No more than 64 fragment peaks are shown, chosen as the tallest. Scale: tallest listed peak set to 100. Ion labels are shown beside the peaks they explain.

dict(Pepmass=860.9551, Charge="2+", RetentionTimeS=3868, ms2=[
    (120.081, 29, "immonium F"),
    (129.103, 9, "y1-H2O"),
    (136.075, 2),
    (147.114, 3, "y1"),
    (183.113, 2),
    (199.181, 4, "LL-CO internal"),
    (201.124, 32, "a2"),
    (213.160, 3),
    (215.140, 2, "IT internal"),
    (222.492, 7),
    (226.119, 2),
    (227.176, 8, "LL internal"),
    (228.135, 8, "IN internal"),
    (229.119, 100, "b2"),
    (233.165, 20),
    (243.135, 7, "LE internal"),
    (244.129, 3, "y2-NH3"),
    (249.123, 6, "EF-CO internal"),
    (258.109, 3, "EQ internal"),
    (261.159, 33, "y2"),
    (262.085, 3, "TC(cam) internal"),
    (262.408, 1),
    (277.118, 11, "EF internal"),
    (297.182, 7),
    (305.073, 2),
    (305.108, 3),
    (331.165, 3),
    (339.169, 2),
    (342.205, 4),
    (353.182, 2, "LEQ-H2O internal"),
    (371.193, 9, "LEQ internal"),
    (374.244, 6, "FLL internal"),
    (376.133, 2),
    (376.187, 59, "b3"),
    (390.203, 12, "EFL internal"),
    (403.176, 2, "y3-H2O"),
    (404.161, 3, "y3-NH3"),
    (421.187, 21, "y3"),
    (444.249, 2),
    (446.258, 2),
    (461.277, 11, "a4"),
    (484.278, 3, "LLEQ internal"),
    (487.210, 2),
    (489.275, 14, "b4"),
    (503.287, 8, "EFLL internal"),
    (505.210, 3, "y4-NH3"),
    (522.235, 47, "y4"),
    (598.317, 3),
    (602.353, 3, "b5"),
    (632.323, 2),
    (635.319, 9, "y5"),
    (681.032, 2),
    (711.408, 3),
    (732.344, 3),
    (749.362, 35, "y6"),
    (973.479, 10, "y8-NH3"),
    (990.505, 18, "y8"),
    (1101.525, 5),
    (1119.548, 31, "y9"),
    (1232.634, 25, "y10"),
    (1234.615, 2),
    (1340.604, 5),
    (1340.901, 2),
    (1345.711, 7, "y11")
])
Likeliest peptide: VEFLLEQINITC(cam)NK [0.99]
Mods: carbamidomethylation on C12; Calculated monoisotopic mass: 1719.8866 Da; Share of listed intensity explained: 87%; Bond coverage: 11 of 13; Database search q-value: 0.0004; Measured neutral mass: 1719.896 Da

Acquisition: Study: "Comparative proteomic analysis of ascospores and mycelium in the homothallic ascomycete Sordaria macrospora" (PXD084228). Taxonomy: Sordaria macrospora. For digestion, trypsin was used. Tandem mass spectra were obtained on Q Exactive HF by means of HCD fragmentation.